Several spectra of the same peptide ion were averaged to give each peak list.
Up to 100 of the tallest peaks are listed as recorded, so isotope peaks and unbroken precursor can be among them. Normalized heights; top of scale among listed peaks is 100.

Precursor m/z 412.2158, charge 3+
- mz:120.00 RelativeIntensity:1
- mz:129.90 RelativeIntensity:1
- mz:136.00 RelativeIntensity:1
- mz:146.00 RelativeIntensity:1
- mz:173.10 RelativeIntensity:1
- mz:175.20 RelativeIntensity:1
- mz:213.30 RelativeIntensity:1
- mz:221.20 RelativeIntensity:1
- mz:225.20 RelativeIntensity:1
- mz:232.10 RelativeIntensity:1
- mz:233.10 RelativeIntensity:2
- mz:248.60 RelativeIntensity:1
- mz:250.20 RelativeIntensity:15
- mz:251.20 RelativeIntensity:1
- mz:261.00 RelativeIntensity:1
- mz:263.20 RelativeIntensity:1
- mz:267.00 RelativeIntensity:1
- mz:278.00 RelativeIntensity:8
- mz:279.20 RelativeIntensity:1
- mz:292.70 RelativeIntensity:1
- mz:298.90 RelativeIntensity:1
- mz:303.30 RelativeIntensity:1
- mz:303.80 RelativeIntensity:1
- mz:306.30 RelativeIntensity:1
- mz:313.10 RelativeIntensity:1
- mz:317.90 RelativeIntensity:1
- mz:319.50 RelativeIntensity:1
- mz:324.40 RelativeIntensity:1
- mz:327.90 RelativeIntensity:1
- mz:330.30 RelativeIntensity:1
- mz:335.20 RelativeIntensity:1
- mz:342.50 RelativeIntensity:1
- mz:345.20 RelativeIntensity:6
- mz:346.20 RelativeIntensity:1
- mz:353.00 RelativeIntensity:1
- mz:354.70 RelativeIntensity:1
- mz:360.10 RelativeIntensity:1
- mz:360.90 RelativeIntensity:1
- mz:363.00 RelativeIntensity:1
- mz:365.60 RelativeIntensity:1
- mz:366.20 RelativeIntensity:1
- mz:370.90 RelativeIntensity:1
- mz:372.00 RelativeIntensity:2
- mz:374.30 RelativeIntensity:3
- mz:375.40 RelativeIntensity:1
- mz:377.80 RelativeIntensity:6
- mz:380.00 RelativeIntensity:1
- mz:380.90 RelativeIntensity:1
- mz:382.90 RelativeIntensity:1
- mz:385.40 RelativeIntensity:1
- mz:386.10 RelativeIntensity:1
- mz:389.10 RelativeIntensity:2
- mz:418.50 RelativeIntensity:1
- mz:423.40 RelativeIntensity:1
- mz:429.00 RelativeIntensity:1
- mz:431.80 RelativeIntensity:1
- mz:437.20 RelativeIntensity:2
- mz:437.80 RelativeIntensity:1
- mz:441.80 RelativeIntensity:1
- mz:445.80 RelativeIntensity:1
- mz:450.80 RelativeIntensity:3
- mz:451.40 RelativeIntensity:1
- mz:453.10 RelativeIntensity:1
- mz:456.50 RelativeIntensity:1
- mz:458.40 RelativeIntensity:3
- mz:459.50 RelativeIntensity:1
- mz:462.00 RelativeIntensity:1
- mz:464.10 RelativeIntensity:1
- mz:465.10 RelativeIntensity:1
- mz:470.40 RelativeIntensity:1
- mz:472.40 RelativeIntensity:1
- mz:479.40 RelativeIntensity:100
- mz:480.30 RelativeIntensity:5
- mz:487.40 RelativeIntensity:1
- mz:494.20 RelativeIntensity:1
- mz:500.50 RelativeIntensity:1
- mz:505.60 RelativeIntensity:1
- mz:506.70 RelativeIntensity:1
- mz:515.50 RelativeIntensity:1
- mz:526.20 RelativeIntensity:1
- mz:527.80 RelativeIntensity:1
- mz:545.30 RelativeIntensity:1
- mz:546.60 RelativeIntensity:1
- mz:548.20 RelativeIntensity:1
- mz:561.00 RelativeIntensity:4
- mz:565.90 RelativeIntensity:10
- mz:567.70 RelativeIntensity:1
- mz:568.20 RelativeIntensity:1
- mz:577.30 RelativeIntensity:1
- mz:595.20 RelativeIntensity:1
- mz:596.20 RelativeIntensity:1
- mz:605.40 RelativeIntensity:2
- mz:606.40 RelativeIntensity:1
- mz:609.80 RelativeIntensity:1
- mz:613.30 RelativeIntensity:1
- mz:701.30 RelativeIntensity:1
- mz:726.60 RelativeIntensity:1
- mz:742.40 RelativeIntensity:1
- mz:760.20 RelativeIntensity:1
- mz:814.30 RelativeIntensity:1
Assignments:
* 345.20 = y3 +IGR
* 458.40 = y4 +I
* 605.40 = y5 +F
* 450.80 = y8²⁺ +ASH
* 479.40 = y9²⁺ +G
* 561.00 = y10²⁺ +Y
* 374.30 = y10³⁺
* 278.00 = b2 +NY
* 250.20 = a2
* 459.50 = y4 13C
* 606.40 = y5 13C
First choice: NYGASHFIIGR (confidence 99%)
Modified residues: none; Elemental formula: C56H83N17O15; Intensity explained: 67%; Taxon: Schizosaccharomyces pombe

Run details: Species sampled: Schizosaccharomyces pombe. Spectra were acquired by CID fragmentation. The fragment scans are low resolution (about ±0.5 m/z).